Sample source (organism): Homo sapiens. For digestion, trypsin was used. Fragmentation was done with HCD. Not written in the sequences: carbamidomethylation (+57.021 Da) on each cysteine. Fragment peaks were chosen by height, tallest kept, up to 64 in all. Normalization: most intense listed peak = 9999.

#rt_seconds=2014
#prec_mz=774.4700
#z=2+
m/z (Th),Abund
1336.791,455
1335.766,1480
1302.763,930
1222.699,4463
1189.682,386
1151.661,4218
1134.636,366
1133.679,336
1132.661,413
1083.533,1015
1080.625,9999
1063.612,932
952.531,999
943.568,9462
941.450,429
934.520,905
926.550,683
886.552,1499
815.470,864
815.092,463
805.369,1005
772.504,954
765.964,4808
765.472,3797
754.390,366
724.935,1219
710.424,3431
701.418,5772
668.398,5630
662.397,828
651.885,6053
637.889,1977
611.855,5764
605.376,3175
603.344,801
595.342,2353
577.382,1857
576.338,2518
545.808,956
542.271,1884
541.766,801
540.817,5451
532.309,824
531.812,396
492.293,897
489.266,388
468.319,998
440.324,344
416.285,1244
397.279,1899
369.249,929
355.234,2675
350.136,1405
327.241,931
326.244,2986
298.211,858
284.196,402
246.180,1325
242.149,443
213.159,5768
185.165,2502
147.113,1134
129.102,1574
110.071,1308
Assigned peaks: y1 +K (147.113) | y2 +V (246.180) | y4 +GI (416.285) | y7 +SLR (772.504) | y8 +N (886.552) | y9 +G (943.568) | y10 +H (1080.625) | y10++ (540.817) | y11 +A (1151.661) | y11++ (576.338) | y12 +A (1222.699) | y12++ (611.855) | y13++ +I (668.398) | y14++ +L (724.935) | b2 +VL (213.159) | b3 +I (326.244) | b4 +A (397.279) | b5 +A (468.319) | b6 +H (605.376) | b7 +G (662.397) | b11 (1132.661) | b12 +G (1189.682) | b12++ (595.342) | b13 +I (1302.763) | b13++ (651.885) | b14++ +V (701.418) | y1-H2O (129.102) | y9-NH3 (926.550) | y10-H2O++ (531.812) | y10-NH3++ (532.309) | y11-NH3 (1134.636) | y12-NH3++ (603.344) | a2 (185.165) | a5 (440.324) | a6 (577.382) | parent-H2O++ (765.472) | parent-NH3++ (765.964) | int(LIA) (298.211) | int(LIAA) (369.249) | immonium H (110.071)
Likeliest peptide: VLIAAHGNSLRGIVK [99%]
Modifications: none
Elemental formula: C69H122N22O18
Theoretical neutral mass: 1546.9307 Da
Precursor error: -3.4 ppm
Bonds covered: 12 of 14
Measured neutral mass: 1546.925 Da
Order taken from the database: S9-R11